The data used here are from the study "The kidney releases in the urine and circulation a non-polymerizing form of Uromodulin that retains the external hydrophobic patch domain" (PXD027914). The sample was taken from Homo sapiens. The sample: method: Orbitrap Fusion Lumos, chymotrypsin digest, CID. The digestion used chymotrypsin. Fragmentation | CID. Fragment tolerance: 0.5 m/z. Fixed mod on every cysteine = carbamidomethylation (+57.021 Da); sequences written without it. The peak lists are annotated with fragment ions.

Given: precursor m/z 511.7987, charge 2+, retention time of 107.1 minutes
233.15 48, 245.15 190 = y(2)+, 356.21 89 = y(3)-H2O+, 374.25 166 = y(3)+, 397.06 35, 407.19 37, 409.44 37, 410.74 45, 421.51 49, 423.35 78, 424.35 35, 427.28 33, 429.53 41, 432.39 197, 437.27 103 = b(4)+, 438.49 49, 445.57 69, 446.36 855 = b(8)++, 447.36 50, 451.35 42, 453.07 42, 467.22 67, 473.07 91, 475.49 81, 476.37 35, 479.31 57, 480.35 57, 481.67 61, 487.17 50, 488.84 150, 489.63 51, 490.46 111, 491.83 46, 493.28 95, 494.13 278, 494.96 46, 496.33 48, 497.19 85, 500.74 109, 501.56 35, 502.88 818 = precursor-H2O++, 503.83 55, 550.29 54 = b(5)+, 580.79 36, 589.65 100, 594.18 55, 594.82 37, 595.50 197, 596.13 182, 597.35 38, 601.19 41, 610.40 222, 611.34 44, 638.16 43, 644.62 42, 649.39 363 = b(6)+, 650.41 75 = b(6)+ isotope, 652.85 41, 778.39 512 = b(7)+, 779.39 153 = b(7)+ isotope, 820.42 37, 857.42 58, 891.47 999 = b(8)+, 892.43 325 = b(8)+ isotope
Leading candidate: ADIHLVELL
Posterior probability: 99%
Mods: none; Elemental formula: C47H79N11O14; Residues whose order the peaks leave open: A1-H4